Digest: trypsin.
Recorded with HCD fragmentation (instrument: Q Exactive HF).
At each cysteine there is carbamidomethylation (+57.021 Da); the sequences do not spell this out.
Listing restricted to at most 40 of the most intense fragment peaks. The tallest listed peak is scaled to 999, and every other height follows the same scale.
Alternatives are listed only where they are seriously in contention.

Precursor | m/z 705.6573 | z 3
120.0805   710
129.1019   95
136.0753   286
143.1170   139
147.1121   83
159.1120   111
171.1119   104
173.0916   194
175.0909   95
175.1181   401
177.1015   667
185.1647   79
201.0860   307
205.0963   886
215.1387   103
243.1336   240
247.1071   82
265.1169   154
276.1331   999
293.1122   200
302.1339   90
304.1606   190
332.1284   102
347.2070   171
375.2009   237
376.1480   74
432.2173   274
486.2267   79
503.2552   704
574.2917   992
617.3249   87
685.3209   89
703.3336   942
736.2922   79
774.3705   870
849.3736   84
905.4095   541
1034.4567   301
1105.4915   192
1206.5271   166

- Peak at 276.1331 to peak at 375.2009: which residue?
  The peaks are 99.0678 apart, matching valine (V) with residue mass 99.0684.

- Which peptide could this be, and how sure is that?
  GFAVLEYETAEMAEAAQER, confident, 99%

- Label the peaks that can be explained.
  b3 276.1331; y5 574.2917; y6 703.3336; b2 205.0963; y7 774.3705; F immonium 120.0805; y4 503.2552; a2 177.1015; y8 905.4095; y1 175.1181; AE internal 201.0860; y9 1034.4567; Y immonium 136.0753; y3 432.2173; LE internal 243.1336; b4 375.2009; EY internal 293.1122; TA internal 173.0916; y10 1105.4915; y2 304.1606; a4 347.2070; y11 1206.5271; EY-28 internal 265.1169; AV-28 internal 143.1170; AV internal 171.1119; LE-28 internal 215.1387; AEM internal 332.1284; ETA internal 302.1339; y6-18 685.3209; b6 617.3249; y4-17 486.2267

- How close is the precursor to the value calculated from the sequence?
  A theoretical m/z of 705.6615 puts the error at -5.9 ppm.

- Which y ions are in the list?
  y1, y2, y3, y4, y5, y6, y7, y8, y9, y10 and y11.